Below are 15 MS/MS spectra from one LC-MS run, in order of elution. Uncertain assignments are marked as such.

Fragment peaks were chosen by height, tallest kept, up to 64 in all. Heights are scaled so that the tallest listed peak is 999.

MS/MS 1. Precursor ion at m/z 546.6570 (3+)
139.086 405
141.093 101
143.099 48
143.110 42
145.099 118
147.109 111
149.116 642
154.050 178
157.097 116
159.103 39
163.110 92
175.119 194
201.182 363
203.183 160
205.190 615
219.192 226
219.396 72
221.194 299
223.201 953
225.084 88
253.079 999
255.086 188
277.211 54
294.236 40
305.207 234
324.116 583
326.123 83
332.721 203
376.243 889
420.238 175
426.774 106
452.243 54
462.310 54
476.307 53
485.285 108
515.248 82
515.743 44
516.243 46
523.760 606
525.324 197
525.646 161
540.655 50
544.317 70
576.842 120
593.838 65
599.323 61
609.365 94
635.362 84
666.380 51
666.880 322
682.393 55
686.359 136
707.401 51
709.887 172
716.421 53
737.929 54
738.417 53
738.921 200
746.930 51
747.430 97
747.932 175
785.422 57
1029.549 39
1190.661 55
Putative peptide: (itraq8)-DK(itraq8)VSNPGGVR picked at isotope +1 (90%)
Share of listed intensity explained: 10%
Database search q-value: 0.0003
Precursor neutral mass: 1636.949 Da (M+1 peak)
Order not fixed by the main ion series: P6-G8
What each peak is:
175.12	y1
485.29	y5
599.32	y6
686.36	y7
785.42	y8
609.37	y9²⁺
420.24	b1
426.77	b2²⁺
476.31	b3²⁺
576.84	b5²⁺
682.39	b8²⁺
540.66	prec-NH3³⁺

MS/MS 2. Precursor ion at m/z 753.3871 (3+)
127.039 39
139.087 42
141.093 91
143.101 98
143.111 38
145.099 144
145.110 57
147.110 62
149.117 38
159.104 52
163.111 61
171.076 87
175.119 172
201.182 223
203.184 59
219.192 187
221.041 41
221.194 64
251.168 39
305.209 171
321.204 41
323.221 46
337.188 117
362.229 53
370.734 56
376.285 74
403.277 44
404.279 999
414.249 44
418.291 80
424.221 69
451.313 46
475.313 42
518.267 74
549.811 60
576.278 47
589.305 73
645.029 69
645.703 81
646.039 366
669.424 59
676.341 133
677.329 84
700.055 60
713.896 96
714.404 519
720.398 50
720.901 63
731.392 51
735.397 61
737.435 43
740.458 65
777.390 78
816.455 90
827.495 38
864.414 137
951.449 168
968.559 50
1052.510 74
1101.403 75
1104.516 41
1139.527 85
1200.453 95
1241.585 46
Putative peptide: (itraq8)-VPPAASSTTSTSSTSATNQR picked at isotope +3 (99%)
Share of listed intensity explained: 37%
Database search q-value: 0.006
From protein: Moody, isoform C (C7M84_001151, A0A3R7QVT2)
Taxon: Penaeus vannamei
Precursor neutral mass: 2257.139 Da (M+3 peak)
Order not fixed by the main ion series: P2-A4, S7-T9, T17-Q19
What each peak is:
175.12	y1
518.27	y4
589.31	y5
676.34	y6
777.39	y7
864.41	y8
951.45	y9
1052.51	y10
1139.53	y11
404.28	b1
669.42	b4
740.46	b5
827.50	b6
376.29	a1
337.19	internal PPAA
424.22	internal PPAAS

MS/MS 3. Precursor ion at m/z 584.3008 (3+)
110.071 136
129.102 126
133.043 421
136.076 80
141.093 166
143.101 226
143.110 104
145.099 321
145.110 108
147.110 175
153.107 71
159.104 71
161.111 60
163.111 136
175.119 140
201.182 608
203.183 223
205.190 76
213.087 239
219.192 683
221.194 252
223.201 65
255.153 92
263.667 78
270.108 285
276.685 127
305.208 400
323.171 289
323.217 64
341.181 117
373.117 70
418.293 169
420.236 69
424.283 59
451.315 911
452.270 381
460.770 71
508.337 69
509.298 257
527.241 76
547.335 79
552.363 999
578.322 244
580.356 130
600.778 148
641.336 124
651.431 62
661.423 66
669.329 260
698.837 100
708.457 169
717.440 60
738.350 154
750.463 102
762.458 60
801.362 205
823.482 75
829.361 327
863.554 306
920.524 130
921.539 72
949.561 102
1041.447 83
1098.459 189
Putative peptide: (itraq8)-FGC(cam)C(cam)PDGVTK(itraq8) picked at isotope +2 (99%)
Share of listed intensity explained: 39%
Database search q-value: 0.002
From protein: Lacunin (C7M84_016398, A0A423SN99)
Taxon: Penaeus vannamei
Precursor neutral mass: 1749.881 Da (M+2 peak)
Order not fixed by the main ion series: F1-G2
What each peak is:
451.32	y1
552.36	y2
276.69	y2²⁺
651.43	y3
708.46	y4
823.48	y5
920.52	y6
460.77	y6²⁺
509.30	b2
669.33	b3
829.36	b4
1041.45	b6
1098.46	b7
424.28	a1
641.34	a3
801.36	a4
270.11	internal PDG
373.12	internal C(cam)PD
133.04	C(cam) immonium

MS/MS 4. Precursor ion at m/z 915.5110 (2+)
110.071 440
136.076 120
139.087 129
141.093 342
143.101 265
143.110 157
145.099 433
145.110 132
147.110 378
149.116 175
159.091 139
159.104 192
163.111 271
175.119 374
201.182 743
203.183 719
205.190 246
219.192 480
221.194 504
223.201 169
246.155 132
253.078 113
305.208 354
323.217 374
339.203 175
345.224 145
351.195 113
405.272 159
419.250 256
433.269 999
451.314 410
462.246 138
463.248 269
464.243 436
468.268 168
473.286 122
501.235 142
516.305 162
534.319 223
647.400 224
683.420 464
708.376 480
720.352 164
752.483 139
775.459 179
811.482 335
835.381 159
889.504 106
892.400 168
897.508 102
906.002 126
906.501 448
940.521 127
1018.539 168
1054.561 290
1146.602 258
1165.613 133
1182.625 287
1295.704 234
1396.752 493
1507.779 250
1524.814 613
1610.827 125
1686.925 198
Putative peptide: (itraq8)-QTLQNEQPLQVAR picked at isotope +1 (99%)
Share of listed intensity explained: 36%
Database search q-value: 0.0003
From protein: 26S proteasome regulatory subunit 7 (C7M84_002649, A0A3R7MC01)
Taxon: Penaeus vannamei
Precursor neutral mass: 1829.007 Da (M+1 peak)
Order not fixed by the main ion series: P8-L9
What each peak is:
175.12	y1
246.16	y2
345.22	y3
473.29	y4
683.42	y6
811.48	y7
940.52	y8
1054.56	y9
1182.63	y10
1295.70	y11
1396.75	y12
433.27	b1
534.32	b2
647.40	b3
775.46	b4
889.50	b5
1018.54	b6
1146.60	b7
462.25	y8-NH3²⁺
516.31	b2-H2O
405.27	a1
906.00	prec-H2O²⁺
906.50	prec-NH3²⁺
339.20	internal QPL

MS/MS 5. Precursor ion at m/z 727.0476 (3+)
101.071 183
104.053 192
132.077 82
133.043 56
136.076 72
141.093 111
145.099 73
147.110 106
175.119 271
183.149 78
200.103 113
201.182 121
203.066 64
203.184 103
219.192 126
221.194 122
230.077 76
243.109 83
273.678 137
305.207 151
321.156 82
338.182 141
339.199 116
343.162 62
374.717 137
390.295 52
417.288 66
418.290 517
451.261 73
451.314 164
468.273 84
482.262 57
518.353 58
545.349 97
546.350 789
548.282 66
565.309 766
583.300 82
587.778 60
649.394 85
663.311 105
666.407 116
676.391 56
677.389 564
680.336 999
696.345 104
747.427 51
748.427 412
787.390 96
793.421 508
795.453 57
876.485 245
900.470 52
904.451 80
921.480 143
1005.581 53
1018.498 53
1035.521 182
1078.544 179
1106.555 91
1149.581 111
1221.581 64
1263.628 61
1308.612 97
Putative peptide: (itraq8)-YN(deam)GFLNC(cam)PLESQK(itraq8) (90%)
Share of listed intensity explained: 10%
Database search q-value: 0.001
From protein: Putative receptor-type tyrosine-protein phosphatase S-like (C7M84_012136, A0A423SZL7)
Taxon: Penaeus vannamei
Precursor neutral mass: 2178.121 Da
Order not fixed by the main ion series: G3-F4, N6-C7, P8-L9, S11-Q12
What each peak is:
451.31	y1
666.41	y3
795.45	y4
1005.58	y6
468.27	b1
583.30	b2
787.39	b4
900.47	b5
101.07	Q immonium
133.04	C(cam) immonium
136.08	Y immonium

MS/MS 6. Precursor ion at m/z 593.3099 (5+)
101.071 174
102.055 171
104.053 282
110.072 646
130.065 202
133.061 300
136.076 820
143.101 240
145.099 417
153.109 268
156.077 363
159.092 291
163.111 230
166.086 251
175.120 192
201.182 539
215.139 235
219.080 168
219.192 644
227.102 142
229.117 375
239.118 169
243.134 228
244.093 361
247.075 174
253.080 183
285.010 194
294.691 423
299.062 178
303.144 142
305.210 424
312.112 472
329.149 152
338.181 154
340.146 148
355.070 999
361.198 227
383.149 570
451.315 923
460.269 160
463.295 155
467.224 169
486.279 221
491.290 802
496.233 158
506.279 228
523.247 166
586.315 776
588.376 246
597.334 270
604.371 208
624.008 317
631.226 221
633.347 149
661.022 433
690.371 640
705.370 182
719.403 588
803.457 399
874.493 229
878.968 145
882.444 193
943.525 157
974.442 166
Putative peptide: (itraq8)-WLDMN(deam)QLGEK(itraq8)EEYEHK(itraq8) (40%); else (itraq8)-WLDMNQLGEK(itraq8)EEYEHK(itraq8) picked at isotope +1 (10%); else (itraq8)-WLDMNQ(deam)LGEK(itraq8)EEYEHK(itraq8) (5%)
Precursor neutral mass: 2961.513 Da
What each peak is (best match):
451.32	y1
588.38	y2
294.69	y2²⁺
878.97	y9²⁺
586.32	y9³⁺
624.01	y10³⁺
491.29	b1
604.37	b2
719.40	b3
463.30	a1
101.07	Q immonium
102.06	E immonium
104.05	M immonium
110.07	H immonium
136.08	Y immonium
159.09	W immonium
305.21	tag ion

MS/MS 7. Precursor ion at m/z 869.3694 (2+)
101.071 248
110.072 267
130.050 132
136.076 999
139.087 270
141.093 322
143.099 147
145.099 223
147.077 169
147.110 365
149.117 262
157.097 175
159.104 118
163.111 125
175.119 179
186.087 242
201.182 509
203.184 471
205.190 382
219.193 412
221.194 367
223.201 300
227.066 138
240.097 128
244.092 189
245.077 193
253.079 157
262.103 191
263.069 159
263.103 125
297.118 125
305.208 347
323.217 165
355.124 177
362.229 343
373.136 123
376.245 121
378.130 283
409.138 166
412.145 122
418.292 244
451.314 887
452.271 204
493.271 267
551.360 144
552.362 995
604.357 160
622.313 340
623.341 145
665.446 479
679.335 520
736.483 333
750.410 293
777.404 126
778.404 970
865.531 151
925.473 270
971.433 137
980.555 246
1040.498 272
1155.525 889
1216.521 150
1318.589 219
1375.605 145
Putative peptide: (itraq8)-FGNMGC(cam)MGGLM(ox)DQ (85%)
Share of listed intensity explained: 9%
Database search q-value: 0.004
Precursor neutral mass: 1736.724 Da
Order not fixed by the main ion series: F1-N3, M4-C6, M7-G9
What each peak is:
147.08	y1
262.10	y2
409.14	y3
623.34	b3
971.43	b6
1216.52	b9
130.05	y1-NH3
244.09	y2-H2O
245.08	y2-NH3
101.07	Q immonium

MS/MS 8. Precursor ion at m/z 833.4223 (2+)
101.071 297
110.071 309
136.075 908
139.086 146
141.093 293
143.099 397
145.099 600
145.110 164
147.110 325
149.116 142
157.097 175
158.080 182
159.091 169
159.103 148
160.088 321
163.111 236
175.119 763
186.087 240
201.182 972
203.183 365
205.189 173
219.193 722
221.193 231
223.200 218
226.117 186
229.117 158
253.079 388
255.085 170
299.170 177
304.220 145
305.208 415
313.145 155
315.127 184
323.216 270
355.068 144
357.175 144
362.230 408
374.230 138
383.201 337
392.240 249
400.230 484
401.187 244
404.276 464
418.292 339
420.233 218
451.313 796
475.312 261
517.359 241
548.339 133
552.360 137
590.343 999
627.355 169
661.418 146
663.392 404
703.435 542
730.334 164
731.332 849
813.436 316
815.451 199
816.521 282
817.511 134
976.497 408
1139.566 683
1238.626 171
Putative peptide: LGQEVYYWNLPQR (99%)
Share of listed intensity explained: 25%
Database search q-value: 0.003
From protein: Putative basement membrane-specific heparan sulfate proteoglycan core protein isoform X11 (C7M84_005268, A0A3R7SUV3)
Taxon: Penaeus vannamei
Precursor neutral mass: 1664.830 Da
Order not fixed by the main ion series: L1-Q3, N9-L10, P11-Q12
What each peak is:
175.12	y1
400.23	y3
627.36	y5
813.44	y6
976.50	y7
1139.57	y8
1238.63	y9
299.17	b3
383.20	y3-NH3
315.13	internal GQE
357.18	internal QEV
101.07	Q immonium
136.08	Y immonium
159.09	W immonium

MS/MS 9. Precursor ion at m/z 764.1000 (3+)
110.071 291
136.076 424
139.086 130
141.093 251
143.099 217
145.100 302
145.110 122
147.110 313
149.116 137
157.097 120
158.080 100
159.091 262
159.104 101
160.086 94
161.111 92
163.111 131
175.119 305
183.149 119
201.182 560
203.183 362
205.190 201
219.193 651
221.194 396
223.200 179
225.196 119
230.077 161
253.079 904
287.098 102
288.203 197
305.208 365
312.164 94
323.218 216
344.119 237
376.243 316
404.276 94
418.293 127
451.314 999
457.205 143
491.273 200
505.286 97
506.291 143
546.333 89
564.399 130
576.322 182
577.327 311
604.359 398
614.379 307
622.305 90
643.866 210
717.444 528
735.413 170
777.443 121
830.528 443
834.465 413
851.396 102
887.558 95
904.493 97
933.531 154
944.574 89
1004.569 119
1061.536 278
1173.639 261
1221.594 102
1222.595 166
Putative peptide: (itraq8)-GEIIIGGNN(deam)IAVGYYK(itraq8) (45%); else (itraq8)-GEIIIGGN(deam)NIAVGYYK(itraq8) (45%)
From protein: long-chain-fatty-acid--CoA ligase (C7M84_021341, A0A3R7PWQ1)
Taxon: Penaeus vannamei
Precursor neutral mass: 2289.278 Da
What each peak is (best match):
451.31	y1
614.38	y2
777.44	y3
834.47	y4
933.53	y5
1004.57	y6
491.27	b2
604.36	b3
717.44	b4
830.53	b5
944.57	b7
1173.64	b9
287.10	internal GNN(deam)
344.12	internal GGNN(deam)
136.08	Y immonium

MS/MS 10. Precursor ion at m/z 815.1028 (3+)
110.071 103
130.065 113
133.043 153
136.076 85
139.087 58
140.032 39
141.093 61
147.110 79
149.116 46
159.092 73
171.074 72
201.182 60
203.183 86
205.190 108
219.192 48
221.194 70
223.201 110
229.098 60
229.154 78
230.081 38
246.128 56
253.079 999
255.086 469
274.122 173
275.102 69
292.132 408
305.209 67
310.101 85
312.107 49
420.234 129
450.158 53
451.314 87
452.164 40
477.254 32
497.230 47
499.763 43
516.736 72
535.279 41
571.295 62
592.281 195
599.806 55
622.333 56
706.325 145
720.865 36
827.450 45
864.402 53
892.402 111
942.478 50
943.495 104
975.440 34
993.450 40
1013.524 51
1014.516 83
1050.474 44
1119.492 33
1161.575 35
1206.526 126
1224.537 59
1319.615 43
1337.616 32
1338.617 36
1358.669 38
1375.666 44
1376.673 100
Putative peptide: (itraq8)-LDEAHQAELEYEFLK(itraq8) (35%)
Precursor neutral mass: 2442.287 Da
What each peak is:
451.31	y1
1013.52	y14²⁺
499.76	b6²⁺
535.28	b7²⁺
599.81	b8²⁺
720.87	b10²⁺
110.07	H immonium
136.08	Y immonium

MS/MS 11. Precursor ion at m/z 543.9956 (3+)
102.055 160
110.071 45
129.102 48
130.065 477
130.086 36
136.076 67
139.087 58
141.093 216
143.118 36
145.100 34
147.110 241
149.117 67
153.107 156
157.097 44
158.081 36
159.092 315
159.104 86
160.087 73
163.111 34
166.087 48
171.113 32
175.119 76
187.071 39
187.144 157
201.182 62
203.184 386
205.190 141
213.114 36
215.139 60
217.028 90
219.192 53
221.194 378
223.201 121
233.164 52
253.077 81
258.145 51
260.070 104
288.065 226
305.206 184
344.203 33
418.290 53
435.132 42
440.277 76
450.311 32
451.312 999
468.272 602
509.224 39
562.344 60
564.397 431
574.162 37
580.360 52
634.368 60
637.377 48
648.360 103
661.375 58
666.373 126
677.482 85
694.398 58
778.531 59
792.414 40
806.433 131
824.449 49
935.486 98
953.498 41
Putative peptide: (itraq8)-YPTWTILK(itraq8) (99%)
Share of listed intensity explained: 37%
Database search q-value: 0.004
From protein: Gamma-interferon-inducible lysosomal thiol reductase (GILT, E5L4Q1)
Taxon: Penaeus vannamei
Precursor neutral mass: 1628.965 Da
Order not fixed by the main ion series: P2-T3
What each peak is:
451.31	y1
564.40	y2
677.48	y3
778.53	y4
468.27	b1
666.37	b3
953.50	b5
648.36	b3-H2O
935.49	b5-H2O
440.28	a1
136.08	Y immonium
159.09	W immonium

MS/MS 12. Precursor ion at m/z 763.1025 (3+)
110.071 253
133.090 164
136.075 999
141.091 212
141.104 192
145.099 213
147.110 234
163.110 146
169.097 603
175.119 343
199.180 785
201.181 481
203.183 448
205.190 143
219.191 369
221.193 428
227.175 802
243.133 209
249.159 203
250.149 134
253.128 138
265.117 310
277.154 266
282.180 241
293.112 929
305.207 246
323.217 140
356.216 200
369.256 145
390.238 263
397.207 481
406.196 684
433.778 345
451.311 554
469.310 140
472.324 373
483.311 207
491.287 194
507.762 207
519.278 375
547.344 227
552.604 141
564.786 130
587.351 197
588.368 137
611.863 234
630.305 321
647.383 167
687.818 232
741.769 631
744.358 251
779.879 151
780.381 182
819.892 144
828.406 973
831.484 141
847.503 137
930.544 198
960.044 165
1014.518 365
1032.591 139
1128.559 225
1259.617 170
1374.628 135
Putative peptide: (itraq8)-K(itraq8)EVQEAM(ox)FIDLALR (90%)
Share of listed intensity explained: 16%
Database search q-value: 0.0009
Precursor neutral mass: 2286.286 Da
Order not fixed by the main ion series: F8-I9, L11-L13
What each peak is:
175.12	y1
472.32	y4
587.35	y5
847.50	y7
369.26	b1²⁺
433.78	b2²⁺
483.31	b3²⁺
547.34	b4²⁺
611.86	b5²⁺
647.38	b6²⁺
930.54	y8-CH4SO
741.77	prec-CH4SO³⁺

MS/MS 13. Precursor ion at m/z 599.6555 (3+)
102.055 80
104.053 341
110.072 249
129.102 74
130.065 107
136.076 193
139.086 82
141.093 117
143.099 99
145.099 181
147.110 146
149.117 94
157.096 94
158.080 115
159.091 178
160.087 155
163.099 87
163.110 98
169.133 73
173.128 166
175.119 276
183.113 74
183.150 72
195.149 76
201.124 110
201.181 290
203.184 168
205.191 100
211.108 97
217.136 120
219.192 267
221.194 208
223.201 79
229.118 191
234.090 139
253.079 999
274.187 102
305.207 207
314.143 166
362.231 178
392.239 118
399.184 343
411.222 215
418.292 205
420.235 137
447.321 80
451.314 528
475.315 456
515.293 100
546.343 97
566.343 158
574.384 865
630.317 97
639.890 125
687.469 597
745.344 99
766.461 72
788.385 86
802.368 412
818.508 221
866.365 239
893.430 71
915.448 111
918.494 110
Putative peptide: (itraq8)-GIVIMIGDN(deam)TVM(ox)GR (85%)
Share of listed intensity explained: 33%
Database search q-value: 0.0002
Precursor neutral mass: 1795.945 Da
Order not fixed by the main ion series: G7-G13
What each peak is:
175.12	y1
866.37	y8
362.23	b1
475.32	b2
574.38	b3
687.47	b4
818.51	b5
515.29	y5-CH4SO
630.32	y6-CH4SO
745.34	y7-CH4SO
802.37	y8-CH4SO
915.45	y9-CH4SO
447.32	a2
104.05	M immonium

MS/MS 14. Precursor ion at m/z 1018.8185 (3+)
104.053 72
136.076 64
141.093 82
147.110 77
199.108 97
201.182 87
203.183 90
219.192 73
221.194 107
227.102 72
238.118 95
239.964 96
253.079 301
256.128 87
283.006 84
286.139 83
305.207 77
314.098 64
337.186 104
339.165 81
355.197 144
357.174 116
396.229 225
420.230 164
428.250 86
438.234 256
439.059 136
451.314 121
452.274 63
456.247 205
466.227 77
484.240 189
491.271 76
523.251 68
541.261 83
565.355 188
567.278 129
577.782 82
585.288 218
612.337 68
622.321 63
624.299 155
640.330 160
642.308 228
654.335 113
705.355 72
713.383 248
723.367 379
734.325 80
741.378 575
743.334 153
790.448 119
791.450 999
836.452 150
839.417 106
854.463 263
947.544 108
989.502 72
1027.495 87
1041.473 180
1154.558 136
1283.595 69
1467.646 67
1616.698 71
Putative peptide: (itraq8)-FYLC(cam)TPPTM(ox)SSFLC(cam)PHEEVFNR picked at isotope +2 (30%); else (itraq8)-FYLC(cam)TP(ox)PTMSSFLC(cam)PHEEVFNR picked at isotope +2 (5%); else (itraq8)-FYLC(cam)TPP(ox)TMSSFLC(cam)PHEEVFNR picked at isotope +2 (5%)
Precursor neutral mass: 3053.434 Da (M+2 peak)
What each peak is (best match):
1027.50	y8
452.27	b1
989.50	b5
1283.60	y10-NH3
642.31	y10-NH3²⁺
104.05	M immonium
136.08	Y immonium

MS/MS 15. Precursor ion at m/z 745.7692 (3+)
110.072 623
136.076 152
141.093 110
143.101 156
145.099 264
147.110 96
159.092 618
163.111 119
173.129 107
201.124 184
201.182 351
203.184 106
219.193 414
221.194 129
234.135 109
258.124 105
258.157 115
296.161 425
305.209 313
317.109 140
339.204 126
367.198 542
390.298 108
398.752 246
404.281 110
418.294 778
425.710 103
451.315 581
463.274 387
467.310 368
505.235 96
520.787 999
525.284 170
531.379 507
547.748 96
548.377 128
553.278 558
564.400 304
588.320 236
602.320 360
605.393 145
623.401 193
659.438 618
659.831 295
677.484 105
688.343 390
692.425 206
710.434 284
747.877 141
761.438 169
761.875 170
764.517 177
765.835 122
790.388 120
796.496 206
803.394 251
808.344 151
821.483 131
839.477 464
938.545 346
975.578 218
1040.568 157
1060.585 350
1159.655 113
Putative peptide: (itraq8)-VELDLADVVPSVSGPK(itraq8) picked at isotope +2 (90%)
Share of listed intensity explained: 12%
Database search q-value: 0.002
From protein: aconitate hydratase (C7M84_008643, A0A3R7P1M2)
Taxon: Penaeus vannamei
Precursor neutral mass: 2234.286 Da (M+2 peak)
Order not fixed by the main ion series: E2-D4, L5-D7, P10-V12
What each peak is:
451.32	y1
548.38	y2
605.39	y3
692.43	y4
975.58	y7
404.28	b1
761.44	b4
1060.59	b7
1159.66	b8

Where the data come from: Source organism: Penaeus vannamei. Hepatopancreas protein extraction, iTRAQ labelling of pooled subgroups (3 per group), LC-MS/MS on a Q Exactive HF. Sample details: material: hepatopancreas; treatment: white spot syndrome virus infection; time: 12 h post infection. Protease: trypsin. Acquisition was done on Q Exactive HF.